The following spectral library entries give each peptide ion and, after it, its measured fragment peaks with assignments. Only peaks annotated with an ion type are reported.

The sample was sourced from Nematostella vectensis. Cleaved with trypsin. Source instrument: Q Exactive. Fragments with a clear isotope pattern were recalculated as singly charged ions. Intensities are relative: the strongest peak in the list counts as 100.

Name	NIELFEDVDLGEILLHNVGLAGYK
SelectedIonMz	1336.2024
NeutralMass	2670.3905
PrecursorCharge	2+
Mass | RelativeIntensity | Ion
:-: | :-: | :-:
2671.400 | 100 | prec
2202.138 | 8 | y20
2184.116 | 1 | y20-H2O
2064.073 | 3 | b18
2055.073 | 6 | y19
1926.035 | 8 | y18
1909.025 | 1 | y18-NH3
1850.962 | 1 | b16
1811.012 | 8 | y17
1711.933 | 21 | y16
1596.919 | 6 | y15
1483.828 | 23 | y14
1426.810 | 5 | y13
1297.765 | 5 | y12
1222.640 | 4 | y22²⁺
1184.679 | 10 | y11
1158.112 | 3 | y21²⁺
1101.592 | 1 | y20²⁺
1075.490 | 4 | b9
1071.603 | 8 | y10
960.468 | 5 | b8
958.514 | 18 | y9
943.434 | 1 | b8-NH3
861.406 | 2 | b7
821.455 | 9 | y8
746.379 | 2 | b6
707.411 | 4 | y7
617.331 | 5 | b5
608.339 | 12 | y6
600.307 | 1 | b5-NH3
551.320 | 2 | y5
505.231 | 1 | internal-LFED
470.259 | 11 | b4
453.234 | 1 | b4-NH3
438.234 | 4 | y4
392.144 | 1 | internal-FED
367.198 | 5 | y3
357.177 | 17 | b3
310.174 | 1 | y2
243.135 | 1 | internal-IE
228.134 | 11 | b2
200.139 | 6 | a2
How sure: 99%